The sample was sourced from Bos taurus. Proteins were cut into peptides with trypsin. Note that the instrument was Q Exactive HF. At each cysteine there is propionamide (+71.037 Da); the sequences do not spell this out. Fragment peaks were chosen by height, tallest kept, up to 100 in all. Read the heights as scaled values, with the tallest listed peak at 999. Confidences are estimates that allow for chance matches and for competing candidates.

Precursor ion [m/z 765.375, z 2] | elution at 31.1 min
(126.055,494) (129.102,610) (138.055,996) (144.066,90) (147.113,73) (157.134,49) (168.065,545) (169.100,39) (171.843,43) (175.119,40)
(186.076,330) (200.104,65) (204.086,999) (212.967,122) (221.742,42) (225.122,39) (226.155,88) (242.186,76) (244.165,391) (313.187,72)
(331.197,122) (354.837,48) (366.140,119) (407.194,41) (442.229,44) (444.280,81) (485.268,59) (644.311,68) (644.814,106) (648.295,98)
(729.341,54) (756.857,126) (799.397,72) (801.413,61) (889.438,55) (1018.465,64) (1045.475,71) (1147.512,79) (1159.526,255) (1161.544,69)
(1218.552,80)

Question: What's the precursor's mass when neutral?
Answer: Neutral mass = 2 × (m/z − 1.00728) = 1528.735 Da.

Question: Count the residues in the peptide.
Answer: The peptide has 13 residues.

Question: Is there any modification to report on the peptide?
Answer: Yes (acetylation on the N-terminus).

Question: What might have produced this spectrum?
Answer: [+42.0106]-SLKNEDQNDLSPK (confidence 99%)

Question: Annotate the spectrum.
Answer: 129.102 = y1-H2O, 147.113 = y1, 225.122 = b2-H2O, 226.155 = y2-H2O, 244.165 = y2, 313.187 = y3-H2O, 331.197 = y3, 444.280 = y4, 485.268 = b4, 644.311 = y11²⁺, 644.814 = y11²⁺ 13C, 729.341 = b6, 756.857 = precursor-NH3²⁺, 801.413 = y7, 1045.475 = y9, 1159.526 = y10

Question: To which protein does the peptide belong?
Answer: Sulfate transporter (SLC26A2, Q9BEG8), residues 2 to 14.